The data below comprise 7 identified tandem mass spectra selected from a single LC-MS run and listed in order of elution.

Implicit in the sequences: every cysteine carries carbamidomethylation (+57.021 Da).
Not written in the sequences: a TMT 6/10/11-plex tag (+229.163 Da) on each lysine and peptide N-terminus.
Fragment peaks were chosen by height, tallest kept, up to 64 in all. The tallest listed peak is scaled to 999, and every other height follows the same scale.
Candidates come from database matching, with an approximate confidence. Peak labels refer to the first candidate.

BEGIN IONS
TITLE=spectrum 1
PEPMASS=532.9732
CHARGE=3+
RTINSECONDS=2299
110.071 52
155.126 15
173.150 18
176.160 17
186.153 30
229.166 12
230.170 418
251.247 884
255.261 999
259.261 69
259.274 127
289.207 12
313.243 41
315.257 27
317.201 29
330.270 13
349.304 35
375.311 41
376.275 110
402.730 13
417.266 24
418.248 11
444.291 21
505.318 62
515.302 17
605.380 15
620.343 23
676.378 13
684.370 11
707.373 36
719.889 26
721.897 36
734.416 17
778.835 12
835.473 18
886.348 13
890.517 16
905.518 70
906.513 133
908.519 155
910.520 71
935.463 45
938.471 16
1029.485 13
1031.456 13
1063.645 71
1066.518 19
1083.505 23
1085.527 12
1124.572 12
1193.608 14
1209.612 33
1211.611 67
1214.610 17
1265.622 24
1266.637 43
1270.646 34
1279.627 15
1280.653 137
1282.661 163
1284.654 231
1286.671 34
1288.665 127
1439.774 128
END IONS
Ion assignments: tag ion at 230.170; y1 at 376.275; y2 at 505.318; y4 at 707.373; b1 at 317.201; y3 at 620.343; b4 at 890.517; a1 at 289.207; b2 at 418.248
Sequence: STDKSDEK (90%)

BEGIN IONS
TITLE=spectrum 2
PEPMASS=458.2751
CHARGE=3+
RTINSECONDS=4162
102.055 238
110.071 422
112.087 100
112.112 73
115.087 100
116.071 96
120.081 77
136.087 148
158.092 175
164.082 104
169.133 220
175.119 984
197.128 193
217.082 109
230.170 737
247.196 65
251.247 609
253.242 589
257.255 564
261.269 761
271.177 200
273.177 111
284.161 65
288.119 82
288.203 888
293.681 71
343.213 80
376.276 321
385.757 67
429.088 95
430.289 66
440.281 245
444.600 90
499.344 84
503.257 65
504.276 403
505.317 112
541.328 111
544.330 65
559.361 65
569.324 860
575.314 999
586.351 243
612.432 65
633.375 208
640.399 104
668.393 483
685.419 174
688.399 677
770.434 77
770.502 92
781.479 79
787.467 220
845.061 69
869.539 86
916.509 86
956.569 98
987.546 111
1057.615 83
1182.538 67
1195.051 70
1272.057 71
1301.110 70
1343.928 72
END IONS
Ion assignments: y5 at 575.314; y1 at 175.119; y2 at 288.203; b3-NH3 at 569.324; tag ion at 230.170; y6 at 688.399; b4-NH3 at 668.393; y4 at 504.276; b2-NH3 at 440.281; b3 at 586.351; imm E at 102.055; y7 at 787.467; y2-NH3 at 271.177; y1-NH3 at 158.092; b4 at 685.419; y9 at 987.546; int. SE at 217.082; imm R-NH3 at 112.087; b7 at 956.569; y8 at 916.509; b6 at 869.539; int. ASE at 288.119; b4++ at 343.213; b5-NH3 at 781.479; y7-NH3 at 770.434; b3++ at 293.681
Sequence: RAEVLASEIR (99%)

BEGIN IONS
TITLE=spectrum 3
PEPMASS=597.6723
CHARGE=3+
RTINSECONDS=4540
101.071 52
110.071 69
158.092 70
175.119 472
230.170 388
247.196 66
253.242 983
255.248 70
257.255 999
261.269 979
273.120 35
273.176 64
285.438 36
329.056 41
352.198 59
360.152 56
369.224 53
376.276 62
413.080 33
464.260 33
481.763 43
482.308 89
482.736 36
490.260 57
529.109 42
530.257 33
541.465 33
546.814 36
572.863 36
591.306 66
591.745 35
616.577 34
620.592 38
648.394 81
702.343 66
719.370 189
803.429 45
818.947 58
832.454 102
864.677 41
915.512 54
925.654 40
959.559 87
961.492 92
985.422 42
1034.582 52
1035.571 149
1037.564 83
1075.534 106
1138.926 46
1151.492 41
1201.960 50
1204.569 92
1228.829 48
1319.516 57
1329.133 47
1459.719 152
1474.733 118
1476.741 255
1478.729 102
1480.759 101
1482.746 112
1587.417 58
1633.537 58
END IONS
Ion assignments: y1 at 175.119; tag ion at 230.170; y6 at 719.370; y9 at 1075.534; y7 at 832.454; y8 at 961.492; y10 at 1204.569; b4 at 959.559; y1-NH3 at 158.092; y5 at 591.306; y6-NH3 at 702.343; y4 at 490.260; y3-NH3 at 360.152; imm Q at 101.071; y2-NH3 at 273.120
Sequence: KENEIQTLSDR (99%)

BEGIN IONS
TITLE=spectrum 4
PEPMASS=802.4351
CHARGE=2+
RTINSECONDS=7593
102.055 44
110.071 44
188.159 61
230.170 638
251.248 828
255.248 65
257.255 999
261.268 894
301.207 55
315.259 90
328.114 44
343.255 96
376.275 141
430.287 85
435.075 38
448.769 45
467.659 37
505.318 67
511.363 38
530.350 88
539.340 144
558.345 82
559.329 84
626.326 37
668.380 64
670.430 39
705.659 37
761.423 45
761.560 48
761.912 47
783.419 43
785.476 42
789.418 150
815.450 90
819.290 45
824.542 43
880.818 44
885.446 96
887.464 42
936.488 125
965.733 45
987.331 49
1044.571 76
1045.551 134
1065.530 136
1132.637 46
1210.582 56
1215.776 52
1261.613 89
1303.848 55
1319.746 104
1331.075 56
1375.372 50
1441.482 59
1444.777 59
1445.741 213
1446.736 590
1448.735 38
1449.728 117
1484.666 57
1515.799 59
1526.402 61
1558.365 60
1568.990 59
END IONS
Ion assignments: tag ion at 230.170; b5 at 789.418; y2 at 539.340; y1 at 376.275; b7 at 1065.530; b6 at 936.488; b1 at 343.255; a1 at 315.259; y4 at 815.450; y8 at 1261.613; b2 at 430.287; b3 at 559.329; y3 at 668.380; b8-H2O at 1210.582; a5 at 761.423; imm E at 102.055
Sequence: LSETEFEYK (99%)

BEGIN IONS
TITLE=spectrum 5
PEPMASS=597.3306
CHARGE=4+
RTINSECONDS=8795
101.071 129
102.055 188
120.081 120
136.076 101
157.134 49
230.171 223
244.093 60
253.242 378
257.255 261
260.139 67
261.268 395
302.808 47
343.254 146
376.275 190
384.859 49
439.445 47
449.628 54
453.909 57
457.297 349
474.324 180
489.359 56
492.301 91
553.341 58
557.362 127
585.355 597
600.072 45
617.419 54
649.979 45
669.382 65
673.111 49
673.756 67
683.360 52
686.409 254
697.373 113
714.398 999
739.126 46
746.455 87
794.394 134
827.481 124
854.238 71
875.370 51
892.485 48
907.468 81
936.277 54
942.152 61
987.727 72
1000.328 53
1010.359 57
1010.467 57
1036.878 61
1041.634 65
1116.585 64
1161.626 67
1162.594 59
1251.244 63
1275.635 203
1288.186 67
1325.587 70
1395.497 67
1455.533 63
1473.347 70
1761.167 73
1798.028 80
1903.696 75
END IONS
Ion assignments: b4 at 714.398; b3 at 585.355; b2 at 457.297; tag ion at 230.171; y1 at 376.275; imm E at 102.055; b1 at 343.254; imm Q at 101.071; a3 at 557.362; b5 at 827.481; b4-NH3 at 697.373; y4 at 746.455; y2 at 489.359; y3 at 617.419
Sequence: LNQELQDALDDREQLK (99%)

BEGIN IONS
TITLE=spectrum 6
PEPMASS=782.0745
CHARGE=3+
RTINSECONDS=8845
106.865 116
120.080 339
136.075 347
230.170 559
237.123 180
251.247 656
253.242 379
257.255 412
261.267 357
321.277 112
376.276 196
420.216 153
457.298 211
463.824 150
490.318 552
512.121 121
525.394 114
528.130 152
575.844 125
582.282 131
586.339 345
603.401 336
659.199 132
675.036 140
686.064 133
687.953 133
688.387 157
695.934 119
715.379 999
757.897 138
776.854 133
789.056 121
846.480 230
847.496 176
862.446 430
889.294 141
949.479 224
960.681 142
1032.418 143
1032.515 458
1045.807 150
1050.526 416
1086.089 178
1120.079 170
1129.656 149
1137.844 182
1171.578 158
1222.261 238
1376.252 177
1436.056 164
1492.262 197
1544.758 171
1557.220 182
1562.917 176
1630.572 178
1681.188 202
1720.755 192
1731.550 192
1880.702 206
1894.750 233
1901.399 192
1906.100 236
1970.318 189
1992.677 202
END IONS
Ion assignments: b4 at 715.379; tag ion at 230.170; y2 at 490.318; b7-H2O at 1032.515; b5 at 862.446; b7 at 1050.526; imm Y at 136.075; b3 at 586.339; imm F at 120.080; y3 at 603.401; y5 at 846.480; b6 at 949.479; b2 at 457.298; y1 at 376.276
Sequence: QVEEFSTYGDLNEINK (99%)

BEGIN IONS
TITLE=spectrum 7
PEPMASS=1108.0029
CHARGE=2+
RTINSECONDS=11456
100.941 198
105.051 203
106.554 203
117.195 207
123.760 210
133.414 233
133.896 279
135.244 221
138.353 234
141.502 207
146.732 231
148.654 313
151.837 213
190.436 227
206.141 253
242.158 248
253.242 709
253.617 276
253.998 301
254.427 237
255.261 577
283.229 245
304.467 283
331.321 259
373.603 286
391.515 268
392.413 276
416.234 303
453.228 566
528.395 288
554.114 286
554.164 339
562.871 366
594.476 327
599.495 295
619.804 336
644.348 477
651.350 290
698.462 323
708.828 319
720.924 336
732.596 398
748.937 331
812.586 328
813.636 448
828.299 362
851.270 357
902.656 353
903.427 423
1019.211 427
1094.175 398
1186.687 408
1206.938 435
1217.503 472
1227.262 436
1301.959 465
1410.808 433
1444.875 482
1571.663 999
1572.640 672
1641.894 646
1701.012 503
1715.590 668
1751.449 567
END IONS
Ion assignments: y12 at 1571.663; y3 at 453.228; b4 at 644.348; b2 at 416.234
Sequence: DAIDMQSEDQWVDFMR (90%)

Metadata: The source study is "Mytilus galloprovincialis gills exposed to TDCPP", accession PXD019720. The material is from Mytilus galloprovincialis. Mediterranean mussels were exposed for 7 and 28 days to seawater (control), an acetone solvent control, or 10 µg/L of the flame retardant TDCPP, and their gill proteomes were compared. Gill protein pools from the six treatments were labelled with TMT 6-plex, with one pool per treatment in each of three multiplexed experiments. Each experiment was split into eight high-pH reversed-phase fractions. Recorded for this sample: run type: fraction series; material: gills; mixed conditions: control, solvent control (acetone) and TDCPP 10 µg/L at 7 and 28 days; extract: high pH reversed-phase peptide fraction; fraction: fraction 3. Proteins were subjected to digestion with trypsin. Spectrometer: LTQ Orbitrap Elite.